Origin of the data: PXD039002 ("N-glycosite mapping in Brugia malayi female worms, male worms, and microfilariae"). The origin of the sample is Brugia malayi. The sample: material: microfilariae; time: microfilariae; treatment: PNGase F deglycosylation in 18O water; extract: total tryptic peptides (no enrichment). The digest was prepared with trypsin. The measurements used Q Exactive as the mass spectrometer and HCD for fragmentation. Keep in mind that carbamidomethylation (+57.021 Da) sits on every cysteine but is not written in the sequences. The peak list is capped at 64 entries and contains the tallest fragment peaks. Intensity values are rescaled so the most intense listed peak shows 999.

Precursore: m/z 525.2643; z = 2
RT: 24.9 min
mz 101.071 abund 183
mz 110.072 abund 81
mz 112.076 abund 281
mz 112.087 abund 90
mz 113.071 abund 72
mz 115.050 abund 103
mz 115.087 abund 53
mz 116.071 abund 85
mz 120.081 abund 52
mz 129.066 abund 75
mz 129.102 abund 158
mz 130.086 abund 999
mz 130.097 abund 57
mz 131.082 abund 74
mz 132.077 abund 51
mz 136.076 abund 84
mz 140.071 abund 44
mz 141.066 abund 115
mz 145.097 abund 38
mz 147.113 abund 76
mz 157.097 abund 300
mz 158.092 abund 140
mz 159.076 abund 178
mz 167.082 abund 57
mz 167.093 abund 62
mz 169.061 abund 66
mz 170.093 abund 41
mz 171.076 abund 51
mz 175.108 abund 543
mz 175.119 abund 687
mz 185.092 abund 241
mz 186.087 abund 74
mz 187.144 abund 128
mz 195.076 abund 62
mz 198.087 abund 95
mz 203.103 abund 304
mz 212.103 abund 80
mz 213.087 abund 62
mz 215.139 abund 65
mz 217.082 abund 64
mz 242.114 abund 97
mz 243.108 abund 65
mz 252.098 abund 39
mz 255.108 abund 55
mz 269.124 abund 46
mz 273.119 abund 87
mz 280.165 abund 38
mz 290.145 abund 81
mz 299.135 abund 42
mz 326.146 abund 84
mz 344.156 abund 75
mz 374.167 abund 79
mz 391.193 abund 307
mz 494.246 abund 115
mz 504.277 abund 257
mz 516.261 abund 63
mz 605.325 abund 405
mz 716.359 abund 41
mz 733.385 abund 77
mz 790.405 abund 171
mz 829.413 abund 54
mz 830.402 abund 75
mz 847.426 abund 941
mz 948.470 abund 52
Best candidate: TTGGQTITDR [0.99]
Theoretical neutral mass: 1048.5149 Da | Precursor mass error: -0.8 ppm | Intensity explained: 63% | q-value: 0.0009
Fragment annotation: 175.119 is y1+, 290.145 is y2+, 391.193 is y3+, 504.277 is y4+, 605.325 is y5+, 733.385 is y6+, 790.405 is y7+, 847.426 is y8+, 948.470 is y9+, 203.103 is b2+, 158.092 is y1-NH3+, 273.119 is y2-NH3+, 374.167 is y3-NH3+, 716.359 is y6-NH3+, 829.413 is y8-H2O+, 830.402 is y8-NH3+, 185.092 is b2-H2O+, 242.114 is b3-H2O+, 299.135 is b4-H2O+, 175.108 is a2+, 516.261 is parent-H2O++, 115.050 is int. GG, 131.082 is int. TG-CO, 141.066 is int. TG-H2O, 159.076 is int. TG, 186.087 is int. GQ, 187.144 is int. TI-CO, 215.139 is int. TI, 217.082 is int. TD, 243.108 is int. GGQ, 344.156 is int. TGGQ, 101.071 is immonium Q, 112.087 is immonium R-NH3